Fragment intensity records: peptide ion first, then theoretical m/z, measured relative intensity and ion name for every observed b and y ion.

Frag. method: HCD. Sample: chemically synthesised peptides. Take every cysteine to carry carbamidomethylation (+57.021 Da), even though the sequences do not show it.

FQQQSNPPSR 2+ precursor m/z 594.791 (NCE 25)
175.119 24 y1
262.151 21 y2
276.134 470 b2
359.204 110 y3
404.193 126 b3
456.257 999 y4
457.228 163 y8++
521.257 66 y9++
532.251 86 b4
570.299 127 y5
619.283 47 b5
657.331 254 y6
733.326 185 b6
785.390 252 y7
830.379 24 b7
913.449 538 y8
927.432 5 b8
1014.464 8 b9
1041.507 3 y9

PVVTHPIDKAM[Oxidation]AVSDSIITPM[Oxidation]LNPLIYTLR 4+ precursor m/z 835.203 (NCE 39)
175.119 320 y1
197.128 460 b2
288.203 56 y2
296.197 162 b3
389.251 141 y3
397.245 129 b4
438.271 119 y7++
534.303 349 b5
552.314 314 y4
603.321 43 b11++
631.356 41 b6
638.840 76 b12++
665.398 263 y5
673.879 105 y11++
688.374 80 b13++
731.890 66 b14++
744.440 57 b7
778.482 112 y6
789.403 62 b15++
832.919 116 b16++
859.467 108 b8
875.535 999 y7
889.461 77 b17++
989.578 368 y8
1058.599 32 b10
1102.662 256 y9
1249.697 42 y10
1346.750 89 y11

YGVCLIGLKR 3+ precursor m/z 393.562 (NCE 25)
175.119 66 y1
208.653 6 y3++
221.092 118 b2
237.163 39 y4++
293.705 30 y5++
303.214 43 y2
320.160 17 b3
350.247 35 y6++
416.298 37 y3
430.263 548 y7++
473.319 496 y4
479.797 240 y8++
480.191 46 b4
508.308 999 y9++
586.404 241 y5
593.275 38 b5
699.488 132 y6
763.381 2 b7
859.518 103 y7

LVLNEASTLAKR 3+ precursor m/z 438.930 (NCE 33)
175.119 410 y1
213.160 674 b2
244.171 41 y4++
294.695 42 y5++
303.214 100 y2
338.211 101 y6++
373.730 135 y7++
374.251 300 y3
438.251 223 y8++
487.335 290 y4
495.272 565 y9++
551.814 554 y10++
569.329 33 b5
588.383 363 y5
601.349 116 y11++
675.415 999 y6
746.452 837 y7
875.495 589 y8
989.537 333 y9

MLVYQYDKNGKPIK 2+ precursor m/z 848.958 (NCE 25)
147.113 110 y1
245.132 620 b2
344.200 446 b3
357.250 999 y3
507.264 97 b4
542.366 86 y5
635.322 135 b5
656.409 85 y6
677.362 539 y11++
726.896 484 y12++
775.905 126 b13++
783.438 120 y13++
784.504 216 y7
899.531 276 y8
913.412 146 b7
1062.594 393 y9
1155.550 74 b9
1190.653 259 y10
1340.667 693 b11
1353.716 367 y11
1452.785 125 y12

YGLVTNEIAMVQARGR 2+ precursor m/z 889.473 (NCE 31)
175.119 461 y1
221.092 210 b2
232.140 194 y2
334.176 999 b3
433.245 120 b4
501.287 160 y9++
673.354 445 y12++
722.888 396 y13++
807.941 356 y15++
888.483 554 y8
890.462 434 b8
1001.567 555 y9
1345.700 249 y12

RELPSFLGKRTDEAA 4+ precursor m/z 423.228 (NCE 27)
161.092 132 y2
248.648 40 b4++
286.151 580 b2
292.164 41 b5++
365.698 39 b6++
399.235 999 b3
422.240 42 b7++
424.217 83 y8++
429.251 40 b11+++
431.226 69 y12+++
467.593 153 b12+++
480.759 264 y9++
510.607 215 b13+++
534.286 227 b14+++
554.293 270 y10++
583.320 375 b5
597.809 426 y11++
646.336 224 y12++
662.310 44 y6
700.886 46 b12++
730.388 470 b6
765.407 96 b13++
843.472 40 b7
847.427 131 y8
960.511 56 y9

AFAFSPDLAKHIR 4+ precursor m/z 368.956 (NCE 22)
175.119 37 y1
213.135 34 y3++
219.113 354 b2
246.498 9 y6+++
277.182 18 y4++
288.203 31 y2
290.150 113 b3
312.701 55 y5++
317.191 248 y8+++
346.201 50 y9+++
369.243 198 y6++
395.224 42 y10+++
418.903 19 y11+++
425.262 110 y3
426.756 180 y7++
437.218 25 b4
467.926 11 y12+++
475.283 757 y8++
518.799 999 y9++
524.250 16 b5
553.357 61 y4
592.333 288 y10++
624.394 70 y5
627.851 56 y11++
736.330 4 b7
737.478 24 y6
852.505 32 y7
949.558 14 y8

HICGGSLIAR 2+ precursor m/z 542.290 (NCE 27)
175.119 41 y1
246.156 8 y2
251.150 427 b2
359.240 4 y3
411.181 26 b3
417.219 19 y8++
419.716 4 b8++
468.202 5 b4
472.324 3 y4
473.761 35 y9++
559.356 4 y5
616.378 19 y6
673.399 136 y7
725.340 16 b7
833.430 999 y8
838.424 30 b8
909.461 18 b9
946.514 223 y9

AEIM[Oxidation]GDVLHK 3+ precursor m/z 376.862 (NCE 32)
147.113 468 y1
201.087 702 b2
248.666 100 y4++
284.172 999 y2
397.256 392 y3
408.208 331 y7++
496.324 415 y4
611.351 159 y5
668.373 857 y6
815.408 487 y7

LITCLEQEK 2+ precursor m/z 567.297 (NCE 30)
147.113 211 y1
227.175 446 b2
328.223 45 b3
403.689 45 y6++
404.214 82 y3
454.213 269 y7++
488.254 44 b4
510.755 79 y8++
533.257 122 y4
601.338 33 b5
646.341 217 y5
806.371 195 y6
907.419 999 y7
1020.503 75 y8

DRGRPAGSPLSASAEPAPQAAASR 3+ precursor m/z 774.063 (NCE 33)
175.119 105 y1
243.133 39 b4++
262.151 18 y2
272.135 22 b2
329.157 11 b3
333.188 22 y3
350.690 207 y7++
355.688 10 b7++
386.209 15 y8++
399.204 60 b8++
404.225 47 y4
434.735 62 y9++
447.731 18 b9++
475.262 81 y5
485.258 36 b4
499.257 10 y10++
504.273 50 b10++
547.789 84 b11++
583.307 64 b12++
603.321 36 y6
626.823 139 b13++
653.348 27 b6
662.342 129 b14++
700.374 332 y7
710.369 9 b7
713.868 42 y15++
726.863 627 b15++
762.394 91 y16++
771.411 104 y8
775.390 64 b16++
797.401 75 b8
810.908 255 b17++
859.434 16 b18++
868.464 999 y9
918.466 17 y20++
923.464 30 b19++
958.982 28 b20++
994.501 28 b21++
997.506 138 y10
1025.027 51 y22++
1030.019 23 b22++
1068.543 101 y11
1073.535 36 b23++
1155.575 112 y12
1226.612 47 y13
1313.644 65 y14
1323.676 14 b14
1426.729 14 y15
1452.719 19 b15
1523.781 27 y16